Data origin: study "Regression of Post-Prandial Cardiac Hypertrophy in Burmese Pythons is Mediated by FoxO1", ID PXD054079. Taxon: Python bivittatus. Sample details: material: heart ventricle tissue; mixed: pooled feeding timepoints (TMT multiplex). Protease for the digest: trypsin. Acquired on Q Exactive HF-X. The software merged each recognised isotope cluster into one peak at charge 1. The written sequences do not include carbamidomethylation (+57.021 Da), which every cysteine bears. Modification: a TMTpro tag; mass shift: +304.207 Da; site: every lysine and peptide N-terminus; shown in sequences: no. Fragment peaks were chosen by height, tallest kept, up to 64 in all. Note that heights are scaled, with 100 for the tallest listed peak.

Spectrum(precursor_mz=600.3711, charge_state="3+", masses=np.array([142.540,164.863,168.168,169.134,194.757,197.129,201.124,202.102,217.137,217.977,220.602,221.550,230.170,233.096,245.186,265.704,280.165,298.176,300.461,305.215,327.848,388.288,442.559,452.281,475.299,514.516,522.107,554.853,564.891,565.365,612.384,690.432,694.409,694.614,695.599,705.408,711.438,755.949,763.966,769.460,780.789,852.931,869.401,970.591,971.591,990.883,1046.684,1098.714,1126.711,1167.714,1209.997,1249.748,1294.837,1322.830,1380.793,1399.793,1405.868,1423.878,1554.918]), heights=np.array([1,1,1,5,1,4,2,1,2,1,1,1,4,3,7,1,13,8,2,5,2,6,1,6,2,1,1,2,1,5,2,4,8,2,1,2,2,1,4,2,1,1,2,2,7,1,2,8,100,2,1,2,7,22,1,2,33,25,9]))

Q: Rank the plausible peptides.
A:
1. FLEKPVTMLL (0.99)

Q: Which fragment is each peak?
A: internal PV-CO 169.134; internal PV 197.129; internal VT 201.124; internal TM 233.096; y2 245.186; internal PVT-H2O 280.165; internal PVT 298.176; whole tag 305.215; b1 452.281; b4-H2O++ 554.853; b2 565.365; b5++ 612.384; b3 694.409; a4 1098.714; b4 1126.711; a6 1294.837; b6 1322.830; b7-H2O 1405.868; b7 1423.878; b8 1554.918

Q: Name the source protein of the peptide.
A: Acetyltransferase component of pyruvate dehydrogenase complex (DLAT, A0A9F5ITD0), residues 537 to 546.

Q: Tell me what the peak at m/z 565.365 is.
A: That peak, m/z 565.365, is b2: the first 2 residues (FL), charge 1+.